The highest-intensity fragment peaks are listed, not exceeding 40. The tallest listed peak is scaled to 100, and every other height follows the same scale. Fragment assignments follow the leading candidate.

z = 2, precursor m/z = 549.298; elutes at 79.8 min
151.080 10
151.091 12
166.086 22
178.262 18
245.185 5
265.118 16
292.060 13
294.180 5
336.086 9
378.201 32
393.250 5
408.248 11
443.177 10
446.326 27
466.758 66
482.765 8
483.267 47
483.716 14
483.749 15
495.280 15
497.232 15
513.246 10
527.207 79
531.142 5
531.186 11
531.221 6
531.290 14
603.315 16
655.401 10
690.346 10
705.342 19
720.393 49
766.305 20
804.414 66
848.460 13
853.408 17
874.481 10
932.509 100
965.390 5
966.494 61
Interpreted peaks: 966.494 [b8+] | 720.393 [y6+] | 378.201 [b3+] | 853.408 [b7+] | 603.315 [b5+] | 265.118 [b2+] | 495.280 [y4+] | 408.248 [y3+] | 690.346 [b6+] | 245.185 [y2+]
Suggested sequence: TYLPQSYLI
Estimated confidence: 0.99
Formula: C53H80N10O15
Calculated mass: 1096.5805 Da
Bond coverage: 6 of 8
Measured neutral mass: 1096.581 Da
Residues whose order the peaks leave open: T1-Y2, P4-Q5

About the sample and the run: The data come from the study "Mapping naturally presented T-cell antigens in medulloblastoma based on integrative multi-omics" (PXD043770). The sample material stems from Homo sapiens. These are peptides measured without any protease digest. Peptides were fragmented with CID and the spectra were recorded on Orbitrap Fusion Lumos.